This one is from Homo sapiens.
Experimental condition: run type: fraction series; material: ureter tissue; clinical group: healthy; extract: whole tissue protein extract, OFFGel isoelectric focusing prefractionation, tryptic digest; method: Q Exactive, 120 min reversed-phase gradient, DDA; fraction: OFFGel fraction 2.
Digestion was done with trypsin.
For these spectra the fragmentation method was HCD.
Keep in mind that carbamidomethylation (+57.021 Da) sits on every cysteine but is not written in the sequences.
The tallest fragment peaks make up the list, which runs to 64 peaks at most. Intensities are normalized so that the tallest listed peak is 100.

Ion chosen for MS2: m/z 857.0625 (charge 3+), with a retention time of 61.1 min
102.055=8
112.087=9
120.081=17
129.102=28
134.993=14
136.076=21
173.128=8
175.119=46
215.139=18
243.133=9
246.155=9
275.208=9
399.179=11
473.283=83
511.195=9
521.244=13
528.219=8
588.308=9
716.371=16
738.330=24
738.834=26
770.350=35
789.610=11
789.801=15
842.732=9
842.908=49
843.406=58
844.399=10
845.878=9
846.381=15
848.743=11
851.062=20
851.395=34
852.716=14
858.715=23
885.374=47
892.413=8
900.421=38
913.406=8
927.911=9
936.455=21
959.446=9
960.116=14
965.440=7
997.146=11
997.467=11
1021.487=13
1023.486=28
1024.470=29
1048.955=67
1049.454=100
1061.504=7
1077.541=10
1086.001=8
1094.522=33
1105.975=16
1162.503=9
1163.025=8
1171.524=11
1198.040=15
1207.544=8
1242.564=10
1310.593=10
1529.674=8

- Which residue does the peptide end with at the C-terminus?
  Arginine (R)

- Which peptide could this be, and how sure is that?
  (pyro)-QMRELEDRFASEASGYQDNIAR - near certain, 99%

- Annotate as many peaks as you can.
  {"b18++ iso1": 1049.454, "y4": 473.283, "b18++": 1048.955, "y15++ iso1": 843.406, "y15++": 842.908, "b7": 885.374, "y1": 175.119, "y16++": 900.421, "b6": 770.350, "p-NH3+++": 851.395, "y10": 1094.522, "b8-NH3": 1024.470, "y9": 1023.486, "b12++ iso1": 738.834, "b12++": 738.330, "Imm-Y": 136.076, "y8": 936.455, "p-H2O+++": 851.062, "int. EL-CO": 215.139, "Imm-F": 120.081, "y6": 716.371, "b19++": 1105.975, "b21++": 1198.040, "b15++ iso1": 846.381, "y18++": 1021.487, "b8++": 521.244, "b3": 399.179, "b9-NH3": 1171.524, "y12": 1310.593, "b10-NH3": 1242.564, "y5": 588.308, "int. EL": 243.133, "b15++": 845.878, "b4-NH3": 511.195, "y2": 246.155, "b20++": 1162.503, "Imm-R-NH3": 112.087, "b4": 528.219, "b13-NH3": 1529.674, "Imm-E": 102.055, "y19++": 1086.001}

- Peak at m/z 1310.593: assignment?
  m/z 1310.593: y12, the last 12 residues (SEASGYQDNIAR), charge 1+.